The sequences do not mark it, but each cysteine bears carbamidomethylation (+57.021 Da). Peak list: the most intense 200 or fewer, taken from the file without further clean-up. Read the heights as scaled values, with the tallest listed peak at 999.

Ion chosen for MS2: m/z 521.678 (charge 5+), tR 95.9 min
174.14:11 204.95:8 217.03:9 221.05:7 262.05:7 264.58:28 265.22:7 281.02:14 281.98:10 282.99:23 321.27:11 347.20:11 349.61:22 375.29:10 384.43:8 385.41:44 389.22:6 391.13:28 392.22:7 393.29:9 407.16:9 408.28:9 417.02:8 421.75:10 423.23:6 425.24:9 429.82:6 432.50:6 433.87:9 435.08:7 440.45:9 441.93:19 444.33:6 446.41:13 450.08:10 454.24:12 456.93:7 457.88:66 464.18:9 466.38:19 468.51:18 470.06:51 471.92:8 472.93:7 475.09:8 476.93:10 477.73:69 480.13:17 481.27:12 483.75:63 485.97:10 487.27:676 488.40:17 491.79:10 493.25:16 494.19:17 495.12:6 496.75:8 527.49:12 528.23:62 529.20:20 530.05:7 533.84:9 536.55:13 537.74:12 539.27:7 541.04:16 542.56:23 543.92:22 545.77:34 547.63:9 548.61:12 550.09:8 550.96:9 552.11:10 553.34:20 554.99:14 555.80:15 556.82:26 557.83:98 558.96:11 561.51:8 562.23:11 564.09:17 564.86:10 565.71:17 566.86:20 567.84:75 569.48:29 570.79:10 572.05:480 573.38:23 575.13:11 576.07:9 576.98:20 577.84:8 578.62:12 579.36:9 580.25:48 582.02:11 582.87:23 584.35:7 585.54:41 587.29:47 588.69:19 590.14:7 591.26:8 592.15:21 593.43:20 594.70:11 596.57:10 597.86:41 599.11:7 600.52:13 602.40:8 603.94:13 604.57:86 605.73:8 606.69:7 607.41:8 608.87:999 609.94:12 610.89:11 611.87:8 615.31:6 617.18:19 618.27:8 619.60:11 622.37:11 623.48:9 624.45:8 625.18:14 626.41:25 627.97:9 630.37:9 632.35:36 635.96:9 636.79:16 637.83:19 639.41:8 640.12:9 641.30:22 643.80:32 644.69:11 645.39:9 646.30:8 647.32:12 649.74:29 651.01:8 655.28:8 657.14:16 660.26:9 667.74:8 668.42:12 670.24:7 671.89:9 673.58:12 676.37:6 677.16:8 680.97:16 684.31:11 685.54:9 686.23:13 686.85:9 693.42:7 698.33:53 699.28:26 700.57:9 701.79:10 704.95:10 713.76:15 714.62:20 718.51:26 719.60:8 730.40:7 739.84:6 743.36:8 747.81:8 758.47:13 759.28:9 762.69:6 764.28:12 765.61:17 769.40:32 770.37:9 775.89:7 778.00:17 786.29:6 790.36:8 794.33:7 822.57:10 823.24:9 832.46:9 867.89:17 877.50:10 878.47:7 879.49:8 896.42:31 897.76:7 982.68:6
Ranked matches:
- [Acetyl]-MFGGLKNFIKEKSEALAGIHRES: very likely
Chemical formula: C116H186N32O34S
Bonds covered: 6 of 22
Species: Schizosaccharomyces pombe
Measured neutral mass: 2603.354 Da
Order not fixed by the main ion series: M1-K12, S13-L16, R21-S23
Interpreted peaks: y3 +RES = 391.13, y4 +H = 528.23, y5 +I = 641.30, y6 +G = 698.33, y7 +A = 769.40, y11^2 = 585.54, y3+i = 392.22, y4+i = 529.20, y6+i = 699.28, y7+i = 770.37

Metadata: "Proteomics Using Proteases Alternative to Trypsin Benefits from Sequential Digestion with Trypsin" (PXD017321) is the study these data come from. The biological material was derived from Schizosaccharomyces pombe OY26. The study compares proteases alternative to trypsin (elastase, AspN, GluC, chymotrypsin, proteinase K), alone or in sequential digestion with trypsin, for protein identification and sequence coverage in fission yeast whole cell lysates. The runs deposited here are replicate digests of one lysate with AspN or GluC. Experimental condition: strain: oy26; material: whole cell lysate; extract: in-gel digest with AspN. Digestion protease: Asp-N. Peptides were fragmented with CID and the spectra were recorded on LTQ Orbitrap Elite. Fragment m/z values are accurate only to about 0.5.